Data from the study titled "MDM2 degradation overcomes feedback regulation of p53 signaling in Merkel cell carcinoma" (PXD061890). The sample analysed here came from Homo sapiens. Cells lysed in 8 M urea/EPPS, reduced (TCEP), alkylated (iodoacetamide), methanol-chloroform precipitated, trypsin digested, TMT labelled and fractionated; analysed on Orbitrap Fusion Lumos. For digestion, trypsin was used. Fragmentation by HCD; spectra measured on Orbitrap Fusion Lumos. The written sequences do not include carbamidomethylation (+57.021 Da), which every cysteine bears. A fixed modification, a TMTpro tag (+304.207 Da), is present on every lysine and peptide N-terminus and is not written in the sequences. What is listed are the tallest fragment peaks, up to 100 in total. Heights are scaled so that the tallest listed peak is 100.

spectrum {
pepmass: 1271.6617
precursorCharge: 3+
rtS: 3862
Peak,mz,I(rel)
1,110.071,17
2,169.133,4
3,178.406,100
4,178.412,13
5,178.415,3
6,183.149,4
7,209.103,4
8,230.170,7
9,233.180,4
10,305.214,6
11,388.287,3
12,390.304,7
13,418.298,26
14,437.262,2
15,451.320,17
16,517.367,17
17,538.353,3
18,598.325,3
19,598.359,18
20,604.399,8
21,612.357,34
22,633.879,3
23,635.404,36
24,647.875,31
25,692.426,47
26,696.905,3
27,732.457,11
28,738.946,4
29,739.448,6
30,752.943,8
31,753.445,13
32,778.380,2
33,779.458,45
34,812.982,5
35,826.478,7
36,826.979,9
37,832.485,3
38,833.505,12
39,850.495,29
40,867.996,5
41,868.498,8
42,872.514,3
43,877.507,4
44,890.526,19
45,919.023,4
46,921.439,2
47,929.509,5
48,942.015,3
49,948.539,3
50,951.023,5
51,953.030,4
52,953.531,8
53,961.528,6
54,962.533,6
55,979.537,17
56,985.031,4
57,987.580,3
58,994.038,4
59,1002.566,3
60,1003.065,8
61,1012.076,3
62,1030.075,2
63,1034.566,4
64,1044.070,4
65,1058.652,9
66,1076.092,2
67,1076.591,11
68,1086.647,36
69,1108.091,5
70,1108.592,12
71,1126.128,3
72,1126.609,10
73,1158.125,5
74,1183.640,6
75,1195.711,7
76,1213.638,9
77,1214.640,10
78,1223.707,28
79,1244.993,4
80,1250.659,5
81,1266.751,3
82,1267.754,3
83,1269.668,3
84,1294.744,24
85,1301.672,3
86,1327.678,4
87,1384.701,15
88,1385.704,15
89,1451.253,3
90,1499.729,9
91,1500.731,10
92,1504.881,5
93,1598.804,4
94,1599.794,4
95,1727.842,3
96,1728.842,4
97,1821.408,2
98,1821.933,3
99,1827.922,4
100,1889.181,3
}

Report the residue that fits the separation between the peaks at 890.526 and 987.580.
Here the gap is 97.054, a match for proline (P) with its residue mass of 97.053.

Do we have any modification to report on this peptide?
Yes, report oxidation on M15.

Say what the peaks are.
y1 = 451.32, y2 = 538.35, y3 = 635.40, y4 = 692.43, y5 = 779.46, y6 = 850.50, y7 = 979.54, y8 = 1126.61, y9 = 1213.64, y10 = 1327.68, y11 = 1384.70, y12 = 1499.73, y13 = 1598.80, y14 = 1727.84, b1 = 418.30, b2 = 517.37, b3 = 604.40, b4 = 732.46, b5 = 833.51, b6 = 890.53, b7 = 987.58, b8 = 1086.65, b9 = 1223.71, b9 2+ = 612.36, b10 = 1294.74, b10 2+ = 647.88, b12 = 1504.88, b12 2+ = 752.94, b13 2+ = 826.48, b16 2+ = 994.04, b18 2+ = 1108.09, y6-H2O = 832.49, y7-H2O = 961.53, y8-H2O = 1108.59, b6-H2O = 872.51, b14-H2O 2+ = 868.00, b15-NH3 2+ = 942.02, b16-H2O 2+ = 985.03, b17-H2O 2+ = 1034.57, a1 = 390.30, a8 = 1058.65, a9 = 1195.71, a10 = 1266.75, internal HA = 209.10, imm H = 110.07, tag ion = 305.21, b12 2+ isotope = 753.45, b13 2+ isotope = 826.98, b14-H2O 2+ isotope = 868.50, y7-H2O isotope = 962.53, y9 isotope = 1214.64, a10 isotope = 1267.75, y11 isotope = 1385.70, y12 isotope = 1500.73, y13 isotope = 1599.79, y14 isotope = 1728.84

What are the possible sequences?
LVSQTGPVHAPIFTM(+15.99)SVEVDGNSFEASGPSK
Match confidence: very strong

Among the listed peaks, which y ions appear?
y1, y2, y3, y4, y5, y6, y7, y8, y9, y10, y11, y12, y13 and y14.

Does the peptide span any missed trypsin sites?
No, none.

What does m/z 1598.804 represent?
At m/z 1598.804 the ion is y13, which denotes the last 13 residues (VDGNSFEASGPSK), charge 1+.

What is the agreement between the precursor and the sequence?
Computed m/z 1271.6602, giving +1.2 ppm error.